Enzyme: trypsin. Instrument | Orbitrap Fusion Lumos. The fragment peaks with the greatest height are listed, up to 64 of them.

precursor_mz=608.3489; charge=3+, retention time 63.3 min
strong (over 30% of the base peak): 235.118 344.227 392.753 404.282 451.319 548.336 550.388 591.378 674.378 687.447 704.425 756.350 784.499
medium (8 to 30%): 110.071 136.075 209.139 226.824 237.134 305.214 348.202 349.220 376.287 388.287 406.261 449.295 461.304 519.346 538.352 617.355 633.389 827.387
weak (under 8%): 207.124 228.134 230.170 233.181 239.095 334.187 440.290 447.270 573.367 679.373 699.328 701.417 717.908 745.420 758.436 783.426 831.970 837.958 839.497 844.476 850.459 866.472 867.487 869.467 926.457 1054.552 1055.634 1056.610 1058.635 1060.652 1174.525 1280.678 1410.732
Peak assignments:
110.071: immonium H
207.124: internal PH-CO
209.139: internal HV-CO
228.134: internal GAV
235.118: internal PH
237.134: internal HV
305.214: whole tag
334.187: internal PHV
344.227: y3++
348.202: internal LPH
376.287: a1
392.753: y4++
404.282: b1
447.270: internal VLPH
449.295: y5++
451.319: y1
461.304: b2
548.336: b3
550.388: y2
687.447: y3
699.328: b4
756.350: b5
784.499: y4
827.387: b6
926.457: b7
Rank 1: (+304.21)-VGSC(+47.98)GAVLPHVK(+304.21) (highly likely, 90%)
Elemental formula: C67[13C]14H137N17[15N]4O23S | Calculated monoisotopic mass: 1822.0268 Da | Mass error: -1.1 ppm | Share of listed intensity explained: 67% | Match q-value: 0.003 | Stretches of unproven order: none